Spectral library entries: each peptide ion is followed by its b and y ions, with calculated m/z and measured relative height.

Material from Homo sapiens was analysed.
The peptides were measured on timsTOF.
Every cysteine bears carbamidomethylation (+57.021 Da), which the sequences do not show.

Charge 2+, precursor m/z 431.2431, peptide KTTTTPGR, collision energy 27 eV
329.193, 523 y3 | 430.241, 651 y4 | 432.245, 1000 b4 | 531.289, 917 y5 | 533.293, 395 b5 | 632.336, 578 y6 | 687.367, 477 b7 | 733.384, 771 y7

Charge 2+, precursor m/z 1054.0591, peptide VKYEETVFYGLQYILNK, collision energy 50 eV
487.324, 1000 y4 | 649.319, 411 b5 | 650.387, 714 y5 | 750.367, 679 b6 | 778.446, 411 y6 | 849.435, 250 b7 | 948.551, 661 y8 | 1111.615, 482 y9 | 1159.567, 428 b9 | 1258.683, 98 y10

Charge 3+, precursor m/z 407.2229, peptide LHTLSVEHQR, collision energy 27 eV
303.178, 340 y2 | 352.198, 608 b3 | 440.236, 1000 y3 | 459.246, 667 b8²⁺ | 465.282, 268 b4 | 485.259, 418 y8²⁺ | 552.314, 307 b5 | 569.279, 248 y4 | 668.347, 359 y5 | 755.379, 261 y6
969.511, 288 y8

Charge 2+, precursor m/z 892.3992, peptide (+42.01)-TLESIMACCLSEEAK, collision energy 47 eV
257.150, 772 b2 | 347.193, 511 y3 | 386.192, 902 b3 | 473.224, 674 b4 | 476.235, 315 y4 | 563.267, 826 y5 | 586.308, 457 b5 | 676.351, 478 y6 | 717.349, 1000 b6 | 836.382, 620 y7
996.412, 989 y8 | 1067.450, 457 y9 | 1198.490, 870 y10 | 1311.574, 783 y11 | 1398.606, 620 y12

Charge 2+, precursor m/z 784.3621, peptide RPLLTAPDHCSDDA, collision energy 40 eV
567.172, 834 y5 | 652.414, 465 b6 | 704.230, 378 y6 | 819.257, 472 y7 | 864.494, 732 b8 | 916.310, 1000 y8 | 1001.553, 213 b9 | 1201.479, 189 y11

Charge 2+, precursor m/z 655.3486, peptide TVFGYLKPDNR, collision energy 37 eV
289.162, 688 y2 | 348.192, 48 b3 | 404.189, 349 y3 | 405.213, 365 b4 | 501.242, 460 y4 | 568.277, 106 b5 | 629.337, 1000 y5 | 681.361, 365 b6 | 742.421, 577 y6 | 906.508, 466 b8
962.505, 852 y8 | 1021.535, 291 b9 | 1109.574, 265 y9

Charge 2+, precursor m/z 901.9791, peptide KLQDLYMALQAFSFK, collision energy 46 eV
370.245, 451 b3 | 485.272, 558 b4 | 528.282, 876 y4 | 598.356, 1000 b5 | 599.319, 504 y5 | 727.377, 513 y6 | 761.419, 212 b6 | 840.461, 442 y7 | 892.460, 558 b7 | 911.499, 522 y8
963.497, 487 b8 | 1042.539, 327 y9 | 1076.581, 708 b9 | 1205.602, 442 y10 | 1422.745, 487 b12 | 1433.713, 248 y12

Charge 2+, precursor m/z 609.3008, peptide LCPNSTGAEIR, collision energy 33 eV
274.122, 129 b2 | 288.203, 134 y2 | 417.246, 71 y3 | 485.218, 24 b4 | 488.283, 54 y4 | 545.304, 243 y5 | 646.352, 269 y6 | 733.384, 277 y7 | 801.356, 49 b8 | 847.427, 278 y8
930.399, 46 b9 | 944.480, 1000 y9 | 1104.510, 49 y10

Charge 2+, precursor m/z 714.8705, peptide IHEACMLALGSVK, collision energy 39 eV
251.150, 1000 b2 | 380.193, 467 b3 | 390.235, 410 y4 | 503.319, 369 y5 | 574.356, 197 y6 | 742.301, 582 b6 | 818.480, 443 y8 | 926.422, 492 b8 | 978.511, 238 y9 | 1049.548, 484 y10
1178.591, 213 y11

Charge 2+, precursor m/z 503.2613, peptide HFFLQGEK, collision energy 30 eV
285.135, 1000 b2 | 333.177, 525 y3 | 432.203, 417 b3 | 461.235, 834 y4 | 545.287, 576 b4 | 574.320, 705 y5 | 673.346, 374 b5 | 721.388, 396 y6 | 730.367, 647 b6 | 859.410, 468 b7
868.456, 554 y7